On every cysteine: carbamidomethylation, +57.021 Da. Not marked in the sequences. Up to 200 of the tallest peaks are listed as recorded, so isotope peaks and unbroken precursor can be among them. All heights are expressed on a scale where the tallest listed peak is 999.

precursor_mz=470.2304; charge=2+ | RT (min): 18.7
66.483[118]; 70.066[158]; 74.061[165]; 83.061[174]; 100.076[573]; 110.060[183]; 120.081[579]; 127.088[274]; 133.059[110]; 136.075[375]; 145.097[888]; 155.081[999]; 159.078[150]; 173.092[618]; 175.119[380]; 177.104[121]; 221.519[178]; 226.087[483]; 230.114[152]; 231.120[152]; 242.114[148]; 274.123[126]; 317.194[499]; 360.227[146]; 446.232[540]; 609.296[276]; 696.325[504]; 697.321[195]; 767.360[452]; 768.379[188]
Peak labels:
y_1 +R: 175.12
y_3 +AA: 317.19
y_4 +E: 446.23
y_5 +Y: 609.30
y_6 +S: 696.33
y_7 +A: 767.36
b_2 +AT: 173.09
b_2-H2O: 155.08
a_2: 145.10
internal-AS: 159.08
immonium T: 74.06
immonium Y: 136.08
Top hit: ATASYEAAR (confident, 99%)
Mods: none
Error: +0.5 ppm
Explained intensity: 59%
Bond coverage: 6 of 8
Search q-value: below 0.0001
Protein match: Cysteine desulfurase (sufS, A0A0H2ZPW5)
Observed mass: 938.446 Da

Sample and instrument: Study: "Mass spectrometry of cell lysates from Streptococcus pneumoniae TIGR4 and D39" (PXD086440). Organisms in this study: Streptococcus pneumoniae TIGR4 and Streptococcus pneumoniae D39. Sample conditions: strain: D39; genotype: wild type; material: cell lysate; extract: size-exclusion fractions 4-5, >10 kDa, SDS-PAGE band. The proteins were cleaved with trypsin. The peptides were measured on Q Exactive HF.